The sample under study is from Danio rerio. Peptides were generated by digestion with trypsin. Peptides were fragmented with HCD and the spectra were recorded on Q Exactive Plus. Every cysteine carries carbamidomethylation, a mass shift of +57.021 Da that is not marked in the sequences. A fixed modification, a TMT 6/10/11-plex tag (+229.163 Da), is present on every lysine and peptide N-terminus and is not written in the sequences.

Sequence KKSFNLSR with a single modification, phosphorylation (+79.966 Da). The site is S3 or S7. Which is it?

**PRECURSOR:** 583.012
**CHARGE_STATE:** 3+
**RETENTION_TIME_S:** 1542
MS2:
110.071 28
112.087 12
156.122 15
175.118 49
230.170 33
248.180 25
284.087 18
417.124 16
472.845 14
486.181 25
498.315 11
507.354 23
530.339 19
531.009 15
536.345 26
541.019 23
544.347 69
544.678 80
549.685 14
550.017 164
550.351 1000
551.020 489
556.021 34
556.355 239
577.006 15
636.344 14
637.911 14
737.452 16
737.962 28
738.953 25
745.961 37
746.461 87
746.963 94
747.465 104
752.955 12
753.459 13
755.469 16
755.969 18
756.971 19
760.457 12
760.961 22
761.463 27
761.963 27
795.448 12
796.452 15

KKS[Phospho]FNLSR, with S3 as the site. For b3++ at 556.355 and y5 at 636.344, S3 gives a match and placement on S7 gives none.

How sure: probable, 95%
Peak annotations:
m/z 550.351: prec-H3PO4+++
m/z 556.355: b3++
m/z 175.118: y1
m/z 230.170: tag ion
m/z 737.962: b7-H3PO4++
m/z 507.354: b3-H3PO4++
m/z 577.006: prec-H2O+++
m/z 636.344: y5
m/z 472.845: b2++
m/z 637.911: b5-H3PO4++
m/z 112.087: imm R-NH3